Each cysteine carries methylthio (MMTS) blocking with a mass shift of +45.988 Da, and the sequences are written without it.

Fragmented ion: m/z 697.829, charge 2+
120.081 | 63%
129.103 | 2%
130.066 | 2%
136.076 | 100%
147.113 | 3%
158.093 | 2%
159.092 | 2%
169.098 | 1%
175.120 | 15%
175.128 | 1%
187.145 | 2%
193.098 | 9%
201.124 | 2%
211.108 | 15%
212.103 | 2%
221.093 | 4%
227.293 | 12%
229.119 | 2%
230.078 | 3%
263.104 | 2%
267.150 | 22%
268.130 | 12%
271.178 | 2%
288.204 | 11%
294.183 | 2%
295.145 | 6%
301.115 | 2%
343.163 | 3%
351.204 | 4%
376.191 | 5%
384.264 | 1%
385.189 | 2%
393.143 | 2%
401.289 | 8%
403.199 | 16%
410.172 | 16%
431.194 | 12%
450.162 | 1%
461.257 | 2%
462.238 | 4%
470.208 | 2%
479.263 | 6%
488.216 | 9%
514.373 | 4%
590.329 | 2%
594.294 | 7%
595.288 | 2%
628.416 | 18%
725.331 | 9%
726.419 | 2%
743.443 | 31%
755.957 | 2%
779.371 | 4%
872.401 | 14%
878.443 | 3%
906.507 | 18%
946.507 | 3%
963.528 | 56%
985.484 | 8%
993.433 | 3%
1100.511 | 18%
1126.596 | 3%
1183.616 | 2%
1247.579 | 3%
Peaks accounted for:
147.113 → y1 +K
294.183 → y2 +F
351.204 → y3 +G
479.263 → y4 +Q
594.294 → y5 +D
725.331 → y6 +M
872.401 → y7 +F
985.484 → y8 +L
1100.511 → y9 +D
1247.579 → y10 +F
295.145 → b2 +FF
410.172 → b3 +D
129.103 → y1-H2O
462.238 → y4-NH3
267.150 → a2
301.115 → internal DQG
376.191 → internal FDL
120.081 → F immonium
Top hit: FFDLFMDQGFK (confident)
Mods: none
Molecular formula: C68H91N13O17S
Share of listed intensity explained: 32%
Bonds covered: 10 of 10
Order taken from the database: none

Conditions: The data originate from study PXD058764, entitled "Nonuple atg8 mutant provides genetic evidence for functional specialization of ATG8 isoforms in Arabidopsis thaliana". Sample origin: Arabidopsis thaliana. Recorded for this sample: strain: Col-0; material: seedlings, 7-day-old; extract: streptavidin pull-down of biotinylated proteins, on-bead trypsin digest. Proteins were proteolysed with trypsin. Data were collected with HCD fragmentation on Orbitrap Exploris 480.